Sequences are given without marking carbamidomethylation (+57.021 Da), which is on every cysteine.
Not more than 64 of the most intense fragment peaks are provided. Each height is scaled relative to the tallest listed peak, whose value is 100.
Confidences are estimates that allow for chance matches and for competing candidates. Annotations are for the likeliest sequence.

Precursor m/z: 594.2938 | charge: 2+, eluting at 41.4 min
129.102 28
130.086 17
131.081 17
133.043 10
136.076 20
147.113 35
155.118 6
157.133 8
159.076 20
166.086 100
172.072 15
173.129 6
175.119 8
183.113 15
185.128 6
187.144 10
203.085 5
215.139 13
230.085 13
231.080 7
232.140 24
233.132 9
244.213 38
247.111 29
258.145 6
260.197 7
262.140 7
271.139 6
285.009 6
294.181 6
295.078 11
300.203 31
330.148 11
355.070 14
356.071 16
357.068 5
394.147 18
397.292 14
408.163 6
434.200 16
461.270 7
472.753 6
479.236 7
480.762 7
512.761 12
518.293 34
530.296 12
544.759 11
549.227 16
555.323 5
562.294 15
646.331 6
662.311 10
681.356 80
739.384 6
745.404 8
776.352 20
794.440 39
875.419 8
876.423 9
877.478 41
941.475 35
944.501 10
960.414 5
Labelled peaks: {"147.113": "y1", "260.197": "y2", "461.270": "y5", "518.293": "y6", "681.356": "y7", "794.440": "y8", "941.475": "y9", "544.759": "y10++", "247.111": "b2", "394.147": "b3", "129.102": "y1-H2O", "130.086": "y1-NH3", "877.478": "y9-CH4SO", "512.761": "y10-CH4SO++", "183.113": "b2-CH4SO", "330.148": "b3-CH4SO", "562.294": "precursor-CH4SO++", "172.072": "internal-GGG", "258.145": "internal-GSI", "408.163": "internal-M(ox)M(ox)L", "136.076": "imm(Y)"}
Shortlist:
1. VM(ox)M(ox)LYGGGSIK	50%
2. VM(ox)M(ox)IYGGGSIK	50%
Leucine and isoleucine cannot be told apart here.

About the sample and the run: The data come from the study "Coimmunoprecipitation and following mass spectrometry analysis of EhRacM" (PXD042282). The origin of the sample is Entamoeba histolytica HM-1:IMSS. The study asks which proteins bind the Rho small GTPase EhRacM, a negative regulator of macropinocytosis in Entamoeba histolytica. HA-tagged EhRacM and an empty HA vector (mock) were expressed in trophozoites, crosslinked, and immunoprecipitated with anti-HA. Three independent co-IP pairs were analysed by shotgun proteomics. Sample conditions: strain: HM-1:IMSS; material: trophozoites; genotype: empty vector (pEhEx-HA mock); treatment: DSP crosslinking; medium: BIS medium; extract: anti-HA co-immunoprecipitation eluate. Protein cleavage by trypsin. Data acquired on Orbitrap Fusion Lumos.